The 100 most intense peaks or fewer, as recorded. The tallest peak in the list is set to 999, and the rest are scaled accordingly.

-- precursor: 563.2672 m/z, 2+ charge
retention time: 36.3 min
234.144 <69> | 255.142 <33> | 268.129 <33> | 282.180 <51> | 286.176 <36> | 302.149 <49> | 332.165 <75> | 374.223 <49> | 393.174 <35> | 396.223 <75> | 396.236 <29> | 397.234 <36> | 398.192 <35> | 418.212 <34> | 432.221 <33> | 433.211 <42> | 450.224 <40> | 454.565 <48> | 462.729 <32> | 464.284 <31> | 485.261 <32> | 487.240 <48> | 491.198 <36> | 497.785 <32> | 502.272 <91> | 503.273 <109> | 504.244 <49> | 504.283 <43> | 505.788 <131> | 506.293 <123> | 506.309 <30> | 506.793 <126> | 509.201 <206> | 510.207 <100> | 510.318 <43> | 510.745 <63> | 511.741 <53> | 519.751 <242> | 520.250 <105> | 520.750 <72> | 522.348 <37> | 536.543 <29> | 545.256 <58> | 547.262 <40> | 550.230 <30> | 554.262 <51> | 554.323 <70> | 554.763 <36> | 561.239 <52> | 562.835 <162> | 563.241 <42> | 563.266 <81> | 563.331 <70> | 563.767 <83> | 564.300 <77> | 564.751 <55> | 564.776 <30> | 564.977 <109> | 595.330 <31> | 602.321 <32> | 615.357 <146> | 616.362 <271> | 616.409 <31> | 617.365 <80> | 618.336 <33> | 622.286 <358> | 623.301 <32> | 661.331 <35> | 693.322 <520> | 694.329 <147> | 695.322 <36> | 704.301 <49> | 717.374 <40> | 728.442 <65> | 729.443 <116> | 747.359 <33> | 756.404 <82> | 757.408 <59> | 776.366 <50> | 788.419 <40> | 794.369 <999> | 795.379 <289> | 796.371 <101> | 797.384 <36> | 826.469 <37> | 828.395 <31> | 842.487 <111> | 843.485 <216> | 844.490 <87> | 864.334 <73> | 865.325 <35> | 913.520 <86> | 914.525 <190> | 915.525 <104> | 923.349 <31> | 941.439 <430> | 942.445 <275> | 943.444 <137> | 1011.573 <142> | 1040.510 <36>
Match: SPFTALC[+57.0215]DSK - secure
PTMs: carbamidomethylation on C7; Calculated mass: 1124.5172 Da; Share of listed intensity explained: 47%; Backbone bonds with an ion: 7 of 9; Precursor neutral mass: 1124.520 Da
Ion assignments: y2 at 234.144 | internal-TAL at 286.176 | b4 at 433.211 | b5 at 504.244 | y4 at 509.201 | y4 isotope at 510.207 | y9-H2O²⁺ at 510.745 | y9²⁺ at 519.751 | y9²⁺ isotope at 520.250 | y9²⁺ 2nd isotope at 520.750 | parent-H2O²⁺ at 554.262 | parent-H2O²⁺ isotope at 554.763 | parent²⁺ at 563.266 | parent²⁺ isotope at 563.767 | y5 at 622.286 | y6 at 693.322 | y6 isotope at 694.329 | y7-H2O at 776.366 | y7 at 794.369 | y7 isotope at 795.379 | y8 at 941.439 | y8 isotope at 942.445 | y8 2nd isotope at 943.444

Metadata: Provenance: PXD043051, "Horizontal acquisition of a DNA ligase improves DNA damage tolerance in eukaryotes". The sample was obtained from Adineta vaga. Sample details: material: whole animal soluble protein extract. Enzyme used for proteolysis: trypsin. For these measurements the instrument was timsTOF Pro.